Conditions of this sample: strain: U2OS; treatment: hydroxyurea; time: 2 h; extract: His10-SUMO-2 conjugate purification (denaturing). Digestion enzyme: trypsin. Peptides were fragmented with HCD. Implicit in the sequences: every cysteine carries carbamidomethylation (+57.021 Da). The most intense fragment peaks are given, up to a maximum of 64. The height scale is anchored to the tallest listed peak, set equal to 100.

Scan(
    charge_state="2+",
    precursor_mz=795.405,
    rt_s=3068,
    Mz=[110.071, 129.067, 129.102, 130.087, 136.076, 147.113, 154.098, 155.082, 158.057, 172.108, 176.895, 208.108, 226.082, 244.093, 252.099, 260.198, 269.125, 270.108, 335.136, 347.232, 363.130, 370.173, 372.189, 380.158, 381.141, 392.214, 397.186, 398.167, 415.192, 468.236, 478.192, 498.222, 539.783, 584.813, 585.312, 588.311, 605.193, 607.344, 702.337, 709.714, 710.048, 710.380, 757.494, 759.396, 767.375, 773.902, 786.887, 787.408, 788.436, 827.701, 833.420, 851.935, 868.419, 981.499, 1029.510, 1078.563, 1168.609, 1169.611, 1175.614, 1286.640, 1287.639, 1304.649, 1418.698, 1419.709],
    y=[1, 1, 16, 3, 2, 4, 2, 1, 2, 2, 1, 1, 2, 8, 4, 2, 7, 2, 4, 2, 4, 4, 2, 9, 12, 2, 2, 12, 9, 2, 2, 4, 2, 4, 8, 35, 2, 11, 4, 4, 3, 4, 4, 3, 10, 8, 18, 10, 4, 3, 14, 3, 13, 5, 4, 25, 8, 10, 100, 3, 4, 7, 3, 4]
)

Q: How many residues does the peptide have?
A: It contains 13 residues.

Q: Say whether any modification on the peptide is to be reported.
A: Yes. To be listed: carbamylation on the N-terminus.

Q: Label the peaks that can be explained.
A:
* 129.102 = y1-H2O+
* 130.087 = y1-NH3+
* 136.076 = imm. Y
* 147.113 = y1+
* 172.108 = b1+
* 226.082 = int NE-H2O
* 244.093 = int NE
* 260.198 = y2+
* 269.125 = b2-NH3+
* 347.232 = y3+
* 397.186 = b3-H2O+
* 398.167 = b3-NH3+
* 415.192 = b3+
* 539.783 = y9++
* 588.311 = y10++
* 607.344 = y5+
* 767.375 = y6+
* 786.887 = p-NH3++
* 868.419 = y7+
* 981.499 = y8+
* 1078.563 = y9+
* 1175.614 = y10+
* 1286.640 = y11-H2O+
* 1287.639 = y11-NH3+
* 1304.649 = y11+
* 1418.698 = y12+
* 1419.709 = y12+ iso1

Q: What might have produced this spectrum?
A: [Carbamyl]-KNEPPLTCPYSLK (firm)

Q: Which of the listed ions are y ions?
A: y1, y2, y3, y5, y6, y7, y8, y9, y10, y11 and y12.

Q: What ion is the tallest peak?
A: What appears at m/z 1175.614 is y10+, namely the last 10 residues (PPLTCPYSLK), charge 1+.